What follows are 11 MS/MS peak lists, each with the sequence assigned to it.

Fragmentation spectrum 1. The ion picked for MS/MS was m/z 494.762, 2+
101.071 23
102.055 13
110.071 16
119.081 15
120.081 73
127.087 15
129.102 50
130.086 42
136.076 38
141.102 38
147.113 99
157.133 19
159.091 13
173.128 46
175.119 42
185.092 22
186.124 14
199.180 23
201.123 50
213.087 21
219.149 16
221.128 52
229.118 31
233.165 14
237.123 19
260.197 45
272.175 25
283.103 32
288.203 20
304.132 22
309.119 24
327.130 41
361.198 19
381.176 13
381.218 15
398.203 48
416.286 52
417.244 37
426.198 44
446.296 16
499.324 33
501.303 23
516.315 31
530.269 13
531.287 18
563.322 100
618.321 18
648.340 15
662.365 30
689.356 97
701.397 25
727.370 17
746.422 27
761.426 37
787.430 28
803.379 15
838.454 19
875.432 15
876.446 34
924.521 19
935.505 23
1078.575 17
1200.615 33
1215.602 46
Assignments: 101.071 = Q immonium | 129.102 = y1-H2O | 130.086 = y1-NH3 | 147.113 = y1 | 185.092 = a2 | 213.087 = b2 | 260.197 = y2 | 304.132 = int VM(ox)G | 309.119 = b3-H2O | 327.130 = b3 | 398.203 = a4 | 416.286 = y4 | 426.198 = b4 | 499.324 = y5-CH4SO | 563.322 = y5
Best hit: (pyro)-QTNVM(ox)GVIK [99%]
PTMs: cyclisation to pyroglutamate on the N-terminus and oxidation on M5
Chemical formula: C42H73N11O14S
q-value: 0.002
Neutral mass: 987.509 Da

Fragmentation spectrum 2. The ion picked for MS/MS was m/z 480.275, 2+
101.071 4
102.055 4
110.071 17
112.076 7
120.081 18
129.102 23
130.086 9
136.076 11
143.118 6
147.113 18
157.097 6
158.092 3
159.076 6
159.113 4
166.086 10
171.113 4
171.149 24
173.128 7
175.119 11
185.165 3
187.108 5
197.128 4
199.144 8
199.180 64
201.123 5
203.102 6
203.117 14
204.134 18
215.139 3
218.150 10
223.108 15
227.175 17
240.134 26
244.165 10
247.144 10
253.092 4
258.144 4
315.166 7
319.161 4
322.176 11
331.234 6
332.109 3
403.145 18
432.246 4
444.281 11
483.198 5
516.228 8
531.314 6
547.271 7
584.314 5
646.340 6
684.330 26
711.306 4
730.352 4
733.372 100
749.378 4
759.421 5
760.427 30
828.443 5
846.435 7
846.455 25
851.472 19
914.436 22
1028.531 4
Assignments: 102.055 = E immonium | 129.102 = y1-H2O | 130.086 = y1-NH3 | 147.113 = y1 | 199.180 = a2 | 201.123 = y2-NH3 | 218.150 = y2 | 227.175 = b2 | 331.234 = y3 | 332.109 = int SDE | 403.145 = int SDEA | 531.314 = y5 | 646.340 = y6 | 733.372 = y7 | 828.443 = y8-H2O | 846.455 = y8
Best hit: LLSDEAIAK [98%]
PTMs: none
Chemical formula: C42H74N10O15
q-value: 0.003
Neutral mass: 958.535 Da

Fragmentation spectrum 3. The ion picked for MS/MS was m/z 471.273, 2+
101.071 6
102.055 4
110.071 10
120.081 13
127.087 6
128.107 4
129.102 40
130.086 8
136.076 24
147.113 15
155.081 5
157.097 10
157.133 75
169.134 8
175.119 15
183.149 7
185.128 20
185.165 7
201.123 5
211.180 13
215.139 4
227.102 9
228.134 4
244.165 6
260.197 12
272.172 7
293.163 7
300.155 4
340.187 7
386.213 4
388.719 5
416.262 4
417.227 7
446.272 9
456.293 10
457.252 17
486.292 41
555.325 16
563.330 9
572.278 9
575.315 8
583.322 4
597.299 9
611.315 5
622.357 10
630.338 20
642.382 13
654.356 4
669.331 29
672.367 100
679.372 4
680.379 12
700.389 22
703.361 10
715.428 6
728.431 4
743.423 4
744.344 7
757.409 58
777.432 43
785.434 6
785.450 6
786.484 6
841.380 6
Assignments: 102.055 = E immonium | 129.102 = a2 | 157.097 = b2 | 175.119 = y1 | 340.187 = int LPE | 446.272 = y4 | 575.315 = y5 | 654.356 = y6-H2O | 672.367 = y6 | 785.450 = y7
Best hit: GVLPETLGR [98%]
PTMs: none
Chemical formula: C41H72N12O13
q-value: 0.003
Neutral mass: 940.531 Da

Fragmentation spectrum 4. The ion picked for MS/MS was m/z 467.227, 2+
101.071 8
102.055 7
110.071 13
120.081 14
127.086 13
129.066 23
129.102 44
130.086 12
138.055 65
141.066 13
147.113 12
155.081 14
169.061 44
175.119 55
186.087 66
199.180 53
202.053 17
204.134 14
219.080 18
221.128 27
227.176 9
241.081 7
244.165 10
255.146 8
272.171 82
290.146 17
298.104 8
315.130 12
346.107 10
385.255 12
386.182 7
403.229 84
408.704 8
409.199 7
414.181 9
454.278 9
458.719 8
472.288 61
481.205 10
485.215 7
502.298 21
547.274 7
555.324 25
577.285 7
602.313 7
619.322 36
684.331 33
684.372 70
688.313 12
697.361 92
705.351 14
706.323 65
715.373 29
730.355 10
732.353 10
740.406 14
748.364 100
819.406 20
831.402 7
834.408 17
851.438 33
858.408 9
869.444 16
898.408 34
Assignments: 101.071 = Q immonium | 102.055 = E immonium | 169.061 = b2-NH3 | 175.119 = y1 | 186.087 = b2 | 255.146 = y2-NH3 | 272.171 = y2 | 298.104 = b3-NH3 | 315.130 = b3 | 385.255 = y3 | 454.278 = y4-H2O | 472.288 = y4 | 555.324 = y5-CH4SO | 619.322 = y5 | 730.355 = y6-H2O | 748.364 = y6 | 858.408 = y7-H2O
Best hit: GQEM(ox)SLPR [99%]
PTMs: oxidation on M4
Chemical formula: C37H64N12O14S
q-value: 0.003
Neutral mass: 932.439 Da

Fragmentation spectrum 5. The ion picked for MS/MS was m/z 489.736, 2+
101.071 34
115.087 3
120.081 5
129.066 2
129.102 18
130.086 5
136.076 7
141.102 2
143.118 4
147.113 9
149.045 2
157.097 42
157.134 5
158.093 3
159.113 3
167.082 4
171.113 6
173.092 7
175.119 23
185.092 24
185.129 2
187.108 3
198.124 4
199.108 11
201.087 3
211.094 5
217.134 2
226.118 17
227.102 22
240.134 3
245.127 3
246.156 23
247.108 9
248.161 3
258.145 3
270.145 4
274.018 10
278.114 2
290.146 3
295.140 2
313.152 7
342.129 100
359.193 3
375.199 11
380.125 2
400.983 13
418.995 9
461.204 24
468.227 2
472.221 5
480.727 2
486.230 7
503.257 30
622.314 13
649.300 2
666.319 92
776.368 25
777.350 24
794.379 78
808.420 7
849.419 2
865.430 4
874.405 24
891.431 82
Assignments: 101.071 = Q immonium | 136.076 = Y immonium | 157.097 = a2 | 158.093 = y1-NH3 | 167.082 = b2-H2O | 173.092 = int EA-CO | 175.119 = y1 | 185.092 = b2 | 198.124 = int PQ-CO | 201.087 = int EA | 226.118 = int PQ | 246.156 = y2 | 295.140 = b3-H2O | 313.152 = b3 | 375.199 = y3 | 480.727 = parent-H2O 2+ | 486.230 = y4-NH3 | 503.257 = y4 | 649.300 = y5-NH3 | 666.319 = y5 | 776.368 = y6-H2O | 777.350 = y6-NH3 | 794.379 = y6 | 874.405 = y7-NH3 | 891.431 = y7
Best hit: SPQYQEAR [99%]
PTMs: none
Chemical formula: C41H63N13O15
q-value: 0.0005
Neutral mass: 977.457 Da

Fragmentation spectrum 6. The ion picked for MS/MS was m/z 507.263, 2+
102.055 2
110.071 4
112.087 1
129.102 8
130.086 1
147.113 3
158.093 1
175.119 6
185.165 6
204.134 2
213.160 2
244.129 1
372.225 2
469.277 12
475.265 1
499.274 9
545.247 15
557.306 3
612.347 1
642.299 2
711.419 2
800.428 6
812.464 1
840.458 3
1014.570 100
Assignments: 112.087 = R-NH3 immonium | 129.102 = y1-H2O | 130.086 = y1-NH3 | 147.113 = y1 | 204.134 = y2 | 372.225 = y4 | 469.277 = y5 | 545.247 = b4 | 642.299 = b5
Best hit: SRWDPPAGK [99%]
PTMs: none
Chemical formula: C45H68N14O13
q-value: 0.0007
Neutral mass: 1012.511 Da

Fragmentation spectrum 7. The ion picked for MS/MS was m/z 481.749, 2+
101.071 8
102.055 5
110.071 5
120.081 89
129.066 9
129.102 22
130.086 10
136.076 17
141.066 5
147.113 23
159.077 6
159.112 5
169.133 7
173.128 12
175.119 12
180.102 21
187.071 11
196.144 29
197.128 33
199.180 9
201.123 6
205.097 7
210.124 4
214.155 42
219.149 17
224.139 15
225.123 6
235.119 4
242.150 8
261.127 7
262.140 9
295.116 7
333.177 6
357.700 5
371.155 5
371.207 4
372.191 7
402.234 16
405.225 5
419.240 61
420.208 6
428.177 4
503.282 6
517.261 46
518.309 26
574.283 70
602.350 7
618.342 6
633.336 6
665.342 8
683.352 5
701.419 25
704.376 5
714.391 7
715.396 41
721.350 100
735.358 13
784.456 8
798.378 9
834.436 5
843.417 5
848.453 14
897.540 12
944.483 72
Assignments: 101.071 = a1 | 120.081 = F immonium | 129.102 = y1-H2O | 130.086 = y1-NH3 | 141.066 = int SA-H2O | 147.113 = y1 | 159.077 = int SA | 187.071 = int AD | 205.097 = int FG | 214.155 = a2 | 224.139 = b2-H2O | 225.123 = b2-NH3 | 242.150 = b2 | 262.140 = y2 | 333.177 = y3 | 371.155 = int PSAD | 371.207 = b3-H2O | 372.191 = b3-NH3 | 420.208 = y4 | 517.261 = y5 | 574.283 = y6 | 683.352 = b7-H2O | 721.350 = y7 | 798.378 = b8-H2O | 834.436 = y8
Best hit: QIFGPSADK [99%]
PTMs: none
Chemical formula: C43H67N11O14
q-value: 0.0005
Neutral mass: 961.483 Da

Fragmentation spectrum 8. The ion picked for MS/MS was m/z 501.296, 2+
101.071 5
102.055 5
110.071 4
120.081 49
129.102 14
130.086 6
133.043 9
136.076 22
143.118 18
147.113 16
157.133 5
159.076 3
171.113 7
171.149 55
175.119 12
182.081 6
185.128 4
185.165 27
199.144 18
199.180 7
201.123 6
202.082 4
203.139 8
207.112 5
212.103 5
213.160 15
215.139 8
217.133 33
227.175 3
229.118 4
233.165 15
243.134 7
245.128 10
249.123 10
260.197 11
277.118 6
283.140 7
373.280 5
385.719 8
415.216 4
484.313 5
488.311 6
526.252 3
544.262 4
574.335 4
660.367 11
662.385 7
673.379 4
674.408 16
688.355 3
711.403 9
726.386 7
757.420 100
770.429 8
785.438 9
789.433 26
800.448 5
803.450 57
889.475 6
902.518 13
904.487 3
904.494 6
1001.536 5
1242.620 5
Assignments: 102.055 = E immonium | 129.102 = y1-H2O | 130.086 = y1-NH3 | 147.113 = y1 | 171.149 = a2 | 199.144 = b2 | 260.197 = y2 | 373.280 = y3 | 415.216 = b4 | 488.311 = y4 | 674.408 = y6 | 785.438 = y7-H2O | 803.450 = y7 | 902.518 = y8
Best hit: VVESVDLLK [99%]
PTMs: none
Chemical formula: C45H80N10O15
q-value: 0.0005
Neutral mass: 1000.577 Da

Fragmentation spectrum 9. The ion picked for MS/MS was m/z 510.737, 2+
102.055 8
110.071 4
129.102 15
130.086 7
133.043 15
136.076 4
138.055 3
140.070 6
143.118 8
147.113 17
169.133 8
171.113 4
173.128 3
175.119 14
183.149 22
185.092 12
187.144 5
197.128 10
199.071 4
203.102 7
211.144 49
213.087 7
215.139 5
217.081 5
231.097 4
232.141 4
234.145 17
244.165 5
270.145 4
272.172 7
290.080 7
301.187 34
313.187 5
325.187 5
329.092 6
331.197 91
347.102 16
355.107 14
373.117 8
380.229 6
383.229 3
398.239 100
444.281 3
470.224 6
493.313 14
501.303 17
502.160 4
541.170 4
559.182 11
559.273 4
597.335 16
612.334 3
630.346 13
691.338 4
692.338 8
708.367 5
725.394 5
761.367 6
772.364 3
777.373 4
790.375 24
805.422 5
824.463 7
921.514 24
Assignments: 102.055 = a1 | 129.102 = y1-H2O | 130.086 = y1-NH3 | 133.043 = C(cam) immonium | 147.113 = y1 | 203.102 = a2 | 213.087 = b2-H2O | 231.097 = b2 | 234.145 = y2 | 313.187 = y3-H2O | 329.092 = int C(cam)EG-H2O | 331.197 = y3 | 347.102 = int C(cam)EG | 373.117 = b3-H2O | 444.281 = y4 | 501.303 = y5 | 502.160 = b4-H2O | 559.182 = b5-H2O | 612.334 = y6-H2O | 630.346 = y6 | 772.364 = y7-H2O | 790.375 = y7
Best hit: ETC(cam)EGIPSK [99%]
PTMs: carbamidomethylation on C3
Chemical formula: C41H69N11O17S
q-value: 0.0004
Neutral mass: 1019.459 Da

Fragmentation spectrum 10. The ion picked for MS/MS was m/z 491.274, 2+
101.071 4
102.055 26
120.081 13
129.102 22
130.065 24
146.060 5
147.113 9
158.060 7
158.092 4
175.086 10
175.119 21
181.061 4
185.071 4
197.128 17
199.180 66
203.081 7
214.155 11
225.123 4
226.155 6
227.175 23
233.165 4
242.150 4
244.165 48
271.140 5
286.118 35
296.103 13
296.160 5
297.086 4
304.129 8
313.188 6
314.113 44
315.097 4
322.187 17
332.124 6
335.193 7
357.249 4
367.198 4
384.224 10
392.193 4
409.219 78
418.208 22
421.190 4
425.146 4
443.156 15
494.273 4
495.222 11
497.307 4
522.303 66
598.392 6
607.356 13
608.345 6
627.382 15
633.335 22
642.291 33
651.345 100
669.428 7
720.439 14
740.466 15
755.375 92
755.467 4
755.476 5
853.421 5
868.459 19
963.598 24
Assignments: 120.081 = F immonium | 129.102 = y1-H2O | 147.113 = y1 | 199.180 = a2 | 227.175 = b2 | 335.193 = y3 | 421.190 = int IFC(cam) | 495.222 = y4 | 642.291 = y5 | 755.375 = y6 | 868.459 = y7
Best hit: IIIFC(cam)STK [99%]
PTMs: carbamidomethylation on C5
Chemical formula: C45H76N10O12S
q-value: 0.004
Neutral mass: 980.533 Da

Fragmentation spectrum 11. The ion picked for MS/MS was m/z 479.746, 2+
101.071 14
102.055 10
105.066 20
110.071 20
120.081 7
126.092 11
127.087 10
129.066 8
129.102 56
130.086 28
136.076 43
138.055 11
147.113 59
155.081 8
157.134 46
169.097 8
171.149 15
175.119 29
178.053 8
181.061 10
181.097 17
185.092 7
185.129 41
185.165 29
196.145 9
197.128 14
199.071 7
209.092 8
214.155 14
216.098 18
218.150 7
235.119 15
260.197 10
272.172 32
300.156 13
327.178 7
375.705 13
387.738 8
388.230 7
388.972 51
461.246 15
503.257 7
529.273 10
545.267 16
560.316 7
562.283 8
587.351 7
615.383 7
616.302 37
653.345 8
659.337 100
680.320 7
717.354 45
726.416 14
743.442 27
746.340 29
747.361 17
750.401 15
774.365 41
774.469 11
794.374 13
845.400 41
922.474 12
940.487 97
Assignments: 102.055 = E immonium | 129.102 = y1-H2O | 130.086 = y1-NH3 | 147.113 = y1 | 157.134 = a2 | 185.129 = b2 | 218.150 = y2 | 300.156 = b3 | 562.283 = y6 | 659.337 = y7 | 774.365 = y8 | 794.374 = b9-H2O | 845.400 = y9
Best hit: IADPSGEAAK [99%]
PTMs: none
Chemical formula: C40H67N11O16
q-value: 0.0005
Neutral mass: 957.477 Da

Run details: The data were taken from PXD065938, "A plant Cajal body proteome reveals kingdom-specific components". This sample is of Nicotiana benthamiana origin. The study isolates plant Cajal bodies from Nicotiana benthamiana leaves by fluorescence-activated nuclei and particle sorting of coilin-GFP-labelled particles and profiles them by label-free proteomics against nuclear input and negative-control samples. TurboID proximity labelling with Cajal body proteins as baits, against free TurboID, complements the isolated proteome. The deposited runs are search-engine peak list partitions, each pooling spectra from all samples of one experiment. Enzyme used for proteolysis: trypsin. Fragments with a clear isotope pattern were recalculated as singly charged ions.